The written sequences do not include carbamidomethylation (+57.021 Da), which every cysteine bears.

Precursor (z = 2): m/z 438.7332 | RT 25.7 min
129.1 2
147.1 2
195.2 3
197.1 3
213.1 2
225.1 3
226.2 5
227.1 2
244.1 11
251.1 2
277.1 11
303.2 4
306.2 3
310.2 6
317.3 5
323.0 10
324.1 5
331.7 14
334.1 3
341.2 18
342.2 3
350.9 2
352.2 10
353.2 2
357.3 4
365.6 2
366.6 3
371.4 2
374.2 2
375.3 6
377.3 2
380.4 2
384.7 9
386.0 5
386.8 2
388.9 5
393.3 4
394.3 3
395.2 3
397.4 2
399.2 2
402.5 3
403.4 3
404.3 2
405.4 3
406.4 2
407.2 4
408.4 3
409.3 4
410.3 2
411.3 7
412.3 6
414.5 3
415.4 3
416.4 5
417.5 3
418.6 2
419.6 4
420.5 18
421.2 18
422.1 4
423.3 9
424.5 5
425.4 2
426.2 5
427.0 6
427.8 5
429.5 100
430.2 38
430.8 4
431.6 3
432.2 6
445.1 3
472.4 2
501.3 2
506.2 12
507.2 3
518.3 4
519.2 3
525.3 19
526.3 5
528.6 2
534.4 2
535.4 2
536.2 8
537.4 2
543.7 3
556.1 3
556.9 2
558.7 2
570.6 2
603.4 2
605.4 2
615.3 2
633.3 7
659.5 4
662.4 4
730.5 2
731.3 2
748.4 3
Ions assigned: 147.1 -> y(1), 244.1 -> y(2), 341.2 -> y(3), 525.3 -> y(5), 662.4 -> y(6), 331.7 -> y(6)²⁺, 352.2 -> b(3), 536.2 -> b(5), 633.3 -> b(6), 129.1 -> y(1)-H2O, 226.2 -> y(2)-H2O, 197.1 -> b(2)-H2O, 334.1 -> b(3)-H2O, 518.3 -> b(5)-H2O, 615.3 -> b(6)-H2O, 421.2 -> b(4)-H2O or y(4)-NH3, 429.5 -> p-H2O²⁺, 353.2 -> b(3) iso1, 526.3 -> y(5) iso1, 537.4 -> b(5) iso1
Putative peptide: [+27.9949]-VSHSPPPK (prob. 85%); or something else (prob. 15%)
Modified residues: formylation on the N-terminus | Theoretical neutral mass: 875.4501 Da | Intensity explained: 42% | Backbone bonds with an ion: 5 of 7 | Protein: Serine/arginine repetitive matrix protein 1 (SRRM1, Q8IYB3) | Species: Homo sapiens | Order not shown by the fragments: V1-S2, S4-P5

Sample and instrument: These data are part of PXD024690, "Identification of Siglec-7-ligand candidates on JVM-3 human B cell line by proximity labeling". Source organism: Homo sapiens. Experimental condition: strain: JVM-3; material: cells; treatment: Siglec-7(R124A)-Fc binding-deficient control bait; extract: streptavidin pull-down of proximity-biotinylated proteins. The enzyme used for digestion was trypsin. Acquisition details: instrument LTQ Orbitrap Elite, fragmentation CID. MS2 resolution: low (0.5 m/z tolerance).